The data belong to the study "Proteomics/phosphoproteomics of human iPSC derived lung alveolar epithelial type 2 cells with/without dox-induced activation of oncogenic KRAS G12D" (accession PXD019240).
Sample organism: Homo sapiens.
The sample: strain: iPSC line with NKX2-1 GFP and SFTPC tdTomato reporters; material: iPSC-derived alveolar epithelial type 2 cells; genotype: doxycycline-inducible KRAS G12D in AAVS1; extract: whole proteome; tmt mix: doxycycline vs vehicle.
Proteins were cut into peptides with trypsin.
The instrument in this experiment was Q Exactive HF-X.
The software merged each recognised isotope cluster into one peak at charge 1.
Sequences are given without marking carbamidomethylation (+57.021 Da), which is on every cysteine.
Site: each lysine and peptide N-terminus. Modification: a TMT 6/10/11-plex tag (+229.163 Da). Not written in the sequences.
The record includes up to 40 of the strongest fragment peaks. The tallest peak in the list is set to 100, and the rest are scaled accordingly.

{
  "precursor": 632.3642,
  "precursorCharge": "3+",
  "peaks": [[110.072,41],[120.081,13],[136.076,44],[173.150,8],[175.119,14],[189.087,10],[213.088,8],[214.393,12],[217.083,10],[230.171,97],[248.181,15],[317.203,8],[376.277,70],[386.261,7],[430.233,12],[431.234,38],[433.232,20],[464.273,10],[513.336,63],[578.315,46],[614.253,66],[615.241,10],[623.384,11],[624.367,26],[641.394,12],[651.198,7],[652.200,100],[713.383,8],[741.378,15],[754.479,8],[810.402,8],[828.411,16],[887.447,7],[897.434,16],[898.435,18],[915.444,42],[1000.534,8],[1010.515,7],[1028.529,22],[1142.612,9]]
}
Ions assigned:
376.277,y1 +K
513.336,y2 +H
641.394,y3 +Q
754.479,y4 +I
317.203,b1 +S
464.273,b2 +F
578.315,b3 +N
741.378,b4 +Y
828.411,b5 +S
915.444,b6 +S
1028.529,b7 +L
623.384,y3-H2O
624.367,y3-NH3
810.402,b5-H2O
897.434,b6-H2O
1010.515,b7-H2O
713.383,a4
887.447,a6
1000.534,a7
110.072,imm H
120.081,imm F
136.076,imm Y
230.171,intact tag
898.435,b6-H2O iso1
Proposed sequence: SFNYSSLLIQHK
ID confidence: confident
Monoisotopic mass: 1894.0718 Da
Precursor error: -0.6 ppm
Measured neutral mass: 1894.071 Da
Stretches of unproven order: none